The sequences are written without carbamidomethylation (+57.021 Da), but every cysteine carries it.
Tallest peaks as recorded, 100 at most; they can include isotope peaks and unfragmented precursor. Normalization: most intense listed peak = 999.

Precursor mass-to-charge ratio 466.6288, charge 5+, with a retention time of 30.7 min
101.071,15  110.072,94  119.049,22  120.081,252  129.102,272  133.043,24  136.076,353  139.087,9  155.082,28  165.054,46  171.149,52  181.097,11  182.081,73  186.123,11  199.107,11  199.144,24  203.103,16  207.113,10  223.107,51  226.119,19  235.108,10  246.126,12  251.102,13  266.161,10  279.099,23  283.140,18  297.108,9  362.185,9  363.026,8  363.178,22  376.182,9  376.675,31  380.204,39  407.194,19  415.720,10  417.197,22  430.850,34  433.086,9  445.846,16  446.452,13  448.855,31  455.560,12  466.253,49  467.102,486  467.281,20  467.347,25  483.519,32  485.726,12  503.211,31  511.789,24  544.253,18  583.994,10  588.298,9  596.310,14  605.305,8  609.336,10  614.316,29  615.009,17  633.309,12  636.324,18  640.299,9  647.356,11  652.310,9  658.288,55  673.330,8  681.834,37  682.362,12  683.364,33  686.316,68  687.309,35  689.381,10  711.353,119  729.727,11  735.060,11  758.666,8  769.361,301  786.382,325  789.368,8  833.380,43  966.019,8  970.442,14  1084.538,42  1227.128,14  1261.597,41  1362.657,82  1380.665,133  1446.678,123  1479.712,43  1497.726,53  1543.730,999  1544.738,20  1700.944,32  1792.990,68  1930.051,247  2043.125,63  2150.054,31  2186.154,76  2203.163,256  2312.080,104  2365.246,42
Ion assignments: 182.081 (y1 +Y), 297.108 (y2 +D), 686.316 (y6), 833.380 (y7 +F), 417.197 (y7^2), 970.442 (y8 +H), 485.726 (y8^2), 1261.597 (y10 +KY), 1446.678 (y12 +GQ), 1543.730 (y13 +P), 380.204 (b3 +KNH), 786.382 (b6 +KYD), 279.099 (y2-H2O), 226.119 (b2-NH3), 363.178 (b3-NH3), 769.361 (b6-NH3), 1479.712 (b12-NH3), 155.082 (internal-PG), 186.123 (internal-GK), 266.161 (internal-HK), 283.140 (internal-PGQ), 407.194 (internal-KYD), 544.253 (internal-HKYD), 711.353 (internal-PGQKYH), 101.071 (immonium Q), 110.072 (immonium H), 120.081 (immonium F), 136.076 (immonium Y), 1544.738 (y13 isotope)
Match: KNHKYDPGQKYHFGKFGDY (prob. 0.90)
Precursor error: +0.0 ppm | Intensity explained: 51% | Backbone bonds with an ion: 9 of 18 | Source protein: Gastricsin (Pgc, Q9D7R7) | Observed mass: 2328.108 Da | Stretches of unproven order: K1-H3, K4-D6, G8-Q9, K10-Y11, G14-G17

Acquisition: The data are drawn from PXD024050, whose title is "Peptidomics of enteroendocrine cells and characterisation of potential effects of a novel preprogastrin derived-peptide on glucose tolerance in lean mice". Sample source (organism): Mus musculus. Peptides analyzed as is, no protease digest. The mass spectrometer was Q Exactive.